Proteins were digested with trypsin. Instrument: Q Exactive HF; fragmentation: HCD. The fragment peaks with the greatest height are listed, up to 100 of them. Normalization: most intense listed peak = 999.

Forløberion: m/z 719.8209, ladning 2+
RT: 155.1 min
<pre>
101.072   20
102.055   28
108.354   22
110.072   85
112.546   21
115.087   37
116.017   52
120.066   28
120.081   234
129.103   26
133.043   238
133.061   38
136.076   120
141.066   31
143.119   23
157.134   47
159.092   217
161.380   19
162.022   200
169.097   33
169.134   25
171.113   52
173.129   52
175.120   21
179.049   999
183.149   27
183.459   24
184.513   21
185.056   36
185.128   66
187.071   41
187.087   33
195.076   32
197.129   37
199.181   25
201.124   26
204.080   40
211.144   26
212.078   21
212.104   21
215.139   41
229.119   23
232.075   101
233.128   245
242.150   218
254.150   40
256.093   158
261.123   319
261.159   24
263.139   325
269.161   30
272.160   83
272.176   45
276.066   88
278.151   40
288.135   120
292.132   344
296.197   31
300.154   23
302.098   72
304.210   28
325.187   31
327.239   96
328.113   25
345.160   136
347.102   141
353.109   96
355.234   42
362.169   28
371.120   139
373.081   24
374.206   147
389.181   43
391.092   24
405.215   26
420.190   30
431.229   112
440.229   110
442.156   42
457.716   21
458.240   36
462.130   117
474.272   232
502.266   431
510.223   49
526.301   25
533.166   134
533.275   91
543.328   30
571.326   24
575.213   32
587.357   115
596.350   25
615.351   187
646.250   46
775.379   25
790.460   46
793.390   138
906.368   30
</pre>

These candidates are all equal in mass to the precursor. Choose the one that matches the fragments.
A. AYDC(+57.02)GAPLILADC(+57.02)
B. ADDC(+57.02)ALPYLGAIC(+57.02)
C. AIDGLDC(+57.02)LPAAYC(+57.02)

Final answer: B, ADDC(+57.02)ALPYLGAIC(+57.02).

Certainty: secure
Labelled peaks:
mz,ion
179.05,y1
292.13,y2
420.19,y4
533.28,y5
793.39,y7
187.07,b2
302.10,b3
462.13,b4
533.17,b5
646.25,b6
906.37,b8
345.16,y3-H2O
242.15,internal LGA
347.10,internal DC(+57.02)A
355.23,internal LGAI
374.21,internal LPY
391.09,internal DDC(+57.02)
405.22,internal YLGA
431.23,internal PYLG
502.27,internal PYLGA
615.35,internal PYLGAI
133.04,imm(C(cam))
136.08,imm(Y)